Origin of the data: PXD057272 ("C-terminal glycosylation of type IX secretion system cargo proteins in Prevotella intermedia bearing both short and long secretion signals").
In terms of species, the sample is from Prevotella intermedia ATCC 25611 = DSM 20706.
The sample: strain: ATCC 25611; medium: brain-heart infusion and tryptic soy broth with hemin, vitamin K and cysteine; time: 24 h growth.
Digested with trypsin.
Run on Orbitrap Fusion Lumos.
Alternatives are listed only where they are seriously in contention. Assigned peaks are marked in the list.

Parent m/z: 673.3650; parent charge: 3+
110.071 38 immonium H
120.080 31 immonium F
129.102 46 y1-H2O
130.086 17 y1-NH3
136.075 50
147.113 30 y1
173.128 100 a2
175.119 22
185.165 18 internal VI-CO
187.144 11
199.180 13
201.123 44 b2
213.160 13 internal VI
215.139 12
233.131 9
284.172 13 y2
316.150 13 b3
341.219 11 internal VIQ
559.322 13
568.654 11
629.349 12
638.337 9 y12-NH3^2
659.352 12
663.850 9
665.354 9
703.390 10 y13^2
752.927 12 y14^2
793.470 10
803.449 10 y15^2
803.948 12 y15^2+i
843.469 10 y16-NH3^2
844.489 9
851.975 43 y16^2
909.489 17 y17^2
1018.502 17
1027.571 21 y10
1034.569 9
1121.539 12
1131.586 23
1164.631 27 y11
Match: SLDPTVIQHGAAFNLGLHK
ID confidence: 0.99
Chemical formula: C91H144N26O26
Precursor mass error: -0.7 ppm
Share of listed intensity explained: 67%
Backbone bonds with an ion: 9 of 18
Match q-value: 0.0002
Termini: one end was not made by the enzyme